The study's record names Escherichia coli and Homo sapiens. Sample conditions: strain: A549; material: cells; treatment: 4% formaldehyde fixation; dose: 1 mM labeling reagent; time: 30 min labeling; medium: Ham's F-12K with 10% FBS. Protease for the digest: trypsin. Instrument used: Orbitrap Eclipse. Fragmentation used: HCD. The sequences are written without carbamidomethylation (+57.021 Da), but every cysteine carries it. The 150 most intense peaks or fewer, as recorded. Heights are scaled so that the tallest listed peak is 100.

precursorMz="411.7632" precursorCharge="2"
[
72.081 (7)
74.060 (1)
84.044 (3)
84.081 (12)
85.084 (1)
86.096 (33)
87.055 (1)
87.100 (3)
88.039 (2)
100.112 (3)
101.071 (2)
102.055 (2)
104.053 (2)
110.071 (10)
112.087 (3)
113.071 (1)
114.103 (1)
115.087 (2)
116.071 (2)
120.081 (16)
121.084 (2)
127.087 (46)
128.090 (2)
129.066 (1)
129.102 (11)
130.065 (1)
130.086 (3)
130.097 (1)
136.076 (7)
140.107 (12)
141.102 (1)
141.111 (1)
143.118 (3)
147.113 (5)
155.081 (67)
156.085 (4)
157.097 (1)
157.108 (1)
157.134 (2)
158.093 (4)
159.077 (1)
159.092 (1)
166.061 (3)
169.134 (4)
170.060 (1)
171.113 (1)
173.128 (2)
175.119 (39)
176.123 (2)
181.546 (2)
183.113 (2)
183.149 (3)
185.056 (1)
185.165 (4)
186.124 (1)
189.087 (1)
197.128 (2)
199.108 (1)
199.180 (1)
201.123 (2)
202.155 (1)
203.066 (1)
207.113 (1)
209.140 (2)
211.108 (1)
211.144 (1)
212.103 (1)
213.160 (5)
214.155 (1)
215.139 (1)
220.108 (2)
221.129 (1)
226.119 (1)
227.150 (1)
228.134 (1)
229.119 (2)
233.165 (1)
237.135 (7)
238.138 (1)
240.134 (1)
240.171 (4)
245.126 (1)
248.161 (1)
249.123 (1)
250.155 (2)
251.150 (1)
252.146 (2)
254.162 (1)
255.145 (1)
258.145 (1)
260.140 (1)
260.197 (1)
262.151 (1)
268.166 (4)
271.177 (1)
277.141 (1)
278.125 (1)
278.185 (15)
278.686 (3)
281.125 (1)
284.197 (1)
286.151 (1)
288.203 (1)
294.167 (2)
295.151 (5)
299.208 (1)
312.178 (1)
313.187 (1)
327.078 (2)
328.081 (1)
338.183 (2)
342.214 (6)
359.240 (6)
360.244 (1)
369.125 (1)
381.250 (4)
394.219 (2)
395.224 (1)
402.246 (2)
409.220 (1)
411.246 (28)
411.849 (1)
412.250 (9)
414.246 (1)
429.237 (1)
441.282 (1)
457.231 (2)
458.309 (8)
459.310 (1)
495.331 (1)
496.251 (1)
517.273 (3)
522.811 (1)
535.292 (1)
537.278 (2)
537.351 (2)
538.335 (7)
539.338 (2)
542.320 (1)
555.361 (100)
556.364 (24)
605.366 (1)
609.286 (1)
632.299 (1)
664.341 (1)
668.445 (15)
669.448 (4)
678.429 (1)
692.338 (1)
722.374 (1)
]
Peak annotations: 175.119 -> y1 +R | 359.240 -> y2 +K(prop) | 458.309 -> y3 +V | 555.361 -> y4 +P | 278.185 -> y4^2 | 668.445 -> y5 +L | 155.081 -> b2 +GP | 268.166 -> b3 +L | 157.108 -> y1-H2O | 158.093 -> y1-NH3 | 342.214 -> y2-NH3 | 441.282 -> y3-NH3 | 537.351 -> y4-H2O | 538.335 -> y4-NH3 | 250.155 -> b3-H2O | 127.087 -> a2 | 240.171 -> a3 | 169.134 -> internal-PV-CO | 183.149 -> internal-PL-CO | 197.128 -> internal-PV | 211.144 -> internal-PL | 284.197 -> internal-VK(prop) | 381.250 -> internal-PVK(prop) | 72.081 -> imm V | 86.096 -> imm L/I | 112.087 -> imm R-NH3 | 87.100 -> imm L/I iso1 | 128.090 -> a2 iso1 | 156.085 -> b2 iso1 | 176.123 -> y1 iso1 | 278.686 -> y4^2 iso1 | 360.244 -> y2 iso1 | 459.310 -> y3 iso1 | 539.338 -> y4-NH3 iso1 | 556.364 -> y4 iso1 | 669.448 -> y5 iso1
Candidate: GPLPVK(prop)R [90%]
Molecular formula: C38H67N11O9
Intensity explained: 63%
Bonds covered: 5 of 6
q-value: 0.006
Observed mass: 821.512 Da
Order taken from the database: G1-P2